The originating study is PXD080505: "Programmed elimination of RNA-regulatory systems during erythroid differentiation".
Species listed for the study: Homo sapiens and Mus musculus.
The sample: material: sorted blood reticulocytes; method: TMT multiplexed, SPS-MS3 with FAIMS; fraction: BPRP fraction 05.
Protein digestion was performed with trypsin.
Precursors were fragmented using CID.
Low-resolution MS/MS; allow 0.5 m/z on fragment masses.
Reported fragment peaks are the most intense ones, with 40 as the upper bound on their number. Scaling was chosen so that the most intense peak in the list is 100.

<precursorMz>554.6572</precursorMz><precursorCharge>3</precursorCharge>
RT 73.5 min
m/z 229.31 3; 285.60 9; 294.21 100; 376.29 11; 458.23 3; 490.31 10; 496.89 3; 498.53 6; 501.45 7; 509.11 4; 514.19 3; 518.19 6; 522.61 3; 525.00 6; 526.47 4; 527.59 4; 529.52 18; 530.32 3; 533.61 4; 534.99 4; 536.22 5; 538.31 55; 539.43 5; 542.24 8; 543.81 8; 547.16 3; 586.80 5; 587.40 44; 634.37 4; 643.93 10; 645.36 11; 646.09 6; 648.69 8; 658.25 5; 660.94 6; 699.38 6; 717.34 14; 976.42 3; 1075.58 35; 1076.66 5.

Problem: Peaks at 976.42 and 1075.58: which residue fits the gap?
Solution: The spacing of 99.16 matches valine (V), whose residue mass is 99.07.

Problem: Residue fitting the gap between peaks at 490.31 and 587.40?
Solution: The residue matching the gap of 97.09 is proline (P), residue mass 97.05.

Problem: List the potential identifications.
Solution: LDFLRPFSVPNK[TMT6plex]
ID confidence: 99%

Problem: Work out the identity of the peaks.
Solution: 376.29 is y1+, 490.31 is y2+, 587.40 is y3+, 294.21 is y3++, 717.34 is y10++, 645.36 is b5+, 976.42 is b8+, 1075.58 is b9+, 538.31 is b9++, 586.80 is b10++, 529.52 is b9-H2O++, 643.93 is y9++ or b11++, 1076.66 is b9+ isotope

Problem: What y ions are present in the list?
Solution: y1, y2, y3 and y10.

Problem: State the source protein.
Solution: Proteasome subunit beta type-7 (Psmb7, P70195, Mus musculus), residues 226 to 237.

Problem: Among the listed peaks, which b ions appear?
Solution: b5, b8, b9 and b10.